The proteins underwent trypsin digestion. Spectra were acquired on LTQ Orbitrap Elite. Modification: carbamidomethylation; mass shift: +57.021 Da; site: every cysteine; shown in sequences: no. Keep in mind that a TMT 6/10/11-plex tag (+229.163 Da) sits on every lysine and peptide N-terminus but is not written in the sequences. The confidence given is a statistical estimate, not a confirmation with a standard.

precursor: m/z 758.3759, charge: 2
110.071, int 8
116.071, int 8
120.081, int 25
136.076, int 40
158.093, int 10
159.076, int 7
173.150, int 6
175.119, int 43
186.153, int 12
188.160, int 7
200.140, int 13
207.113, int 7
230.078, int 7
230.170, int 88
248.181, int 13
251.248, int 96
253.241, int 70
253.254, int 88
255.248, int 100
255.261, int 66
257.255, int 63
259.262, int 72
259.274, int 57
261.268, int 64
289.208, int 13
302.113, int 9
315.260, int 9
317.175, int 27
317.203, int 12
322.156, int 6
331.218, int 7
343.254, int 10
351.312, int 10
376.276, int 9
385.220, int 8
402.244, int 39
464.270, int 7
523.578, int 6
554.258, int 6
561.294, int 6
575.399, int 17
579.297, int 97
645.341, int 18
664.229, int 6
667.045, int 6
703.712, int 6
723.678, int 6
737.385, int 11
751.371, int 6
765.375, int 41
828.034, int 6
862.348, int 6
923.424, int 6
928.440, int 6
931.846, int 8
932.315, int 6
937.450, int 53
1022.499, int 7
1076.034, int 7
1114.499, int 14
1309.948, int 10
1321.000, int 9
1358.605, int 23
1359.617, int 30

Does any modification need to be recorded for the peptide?
None to report.

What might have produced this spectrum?
SFDWYADNIR (secure, 99%)

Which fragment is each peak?
| m/z | ion |
|---|---|
| 120.081 | imm. F |
| 136.076 | imm. Y |
| 158.093 | y1-NH3 |
| 175.119 | y1 |
| 230.170 | intact tag |
| 289.208 | a1 |
| 317.203 | b1 |
| 385.220 | y3-NH3 |
| 402.244 | y3 |
| 464.270 | b2 |
| 579.297 | b3 |
| 737.385 | a4 |
| 751.371 | y6 |
| 765.375 | b4 |
| 928.440 | b5 |
| 937.450 | y7 |
| 1114.499 | b7 |

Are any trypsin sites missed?
The peptide contains none.

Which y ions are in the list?
y1, y3, y6 and y7.

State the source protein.
UspA domain-containing protein (MGAL_10B057697, A0A8B6H5R0), residues 22 to 31.